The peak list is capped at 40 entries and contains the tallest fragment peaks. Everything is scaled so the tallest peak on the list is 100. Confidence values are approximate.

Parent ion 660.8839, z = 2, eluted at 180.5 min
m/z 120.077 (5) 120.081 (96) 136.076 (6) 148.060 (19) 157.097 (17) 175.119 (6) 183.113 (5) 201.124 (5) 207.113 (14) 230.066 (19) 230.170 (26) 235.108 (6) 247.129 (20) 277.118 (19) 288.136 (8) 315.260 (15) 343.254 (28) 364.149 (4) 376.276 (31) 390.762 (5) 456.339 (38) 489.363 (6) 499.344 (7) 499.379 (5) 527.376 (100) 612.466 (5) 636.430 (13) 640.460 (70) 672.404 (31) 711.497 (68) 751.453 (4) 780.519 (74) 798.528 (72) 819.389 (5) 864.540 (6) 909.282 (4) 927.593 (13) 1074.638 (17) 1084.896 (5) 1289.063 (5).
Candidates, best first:
1. [TMT6plex]-ILALASFEVE | high
Formula: C59[13C]4H102N11[15N]O18
Calculated mass: 1319.7540 Da
Bond coverage: 8 of 9
Species: Homo sapiens
Observed mass: 1319.753 Da
Cleavage: one end was not made by the enzyme
Order not fixed by the main ion series: F7-E8
Peak identities: 120.081 (Imm-F), 148.060 (y1), 207.113 (internal SF-CO), 230.170 (intact tag), 235.108 (internal SF), 247.129 (y2), 277.118 (internal FE), 315.260 (a1), 343.254 (b1), 364.149 (internal SFE), 456.339 (b2), 499.379 (a3), 527.376 (b3), 612.466 (a4), 640.460 (b4), 711.497 (b5), 780.519 (b6-H2O), 798.528 (b6), 927.593 (b7-H2O), 1074.638 (b8)

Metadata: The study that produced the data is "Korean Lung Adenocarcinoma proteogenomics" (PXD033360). Derived from Homo sapiens. Sample conditions: material: lung tissue; clinical group: never-smoker lung adenocarcinoma without EGFR or ALK alteration; extract: tryptic peptides, high-pH reversed-phase fraction, global proteome; fraction: 16. The digesting enzyme was trypsin. Which instrument and fragmentation? Q Exactive and HCD.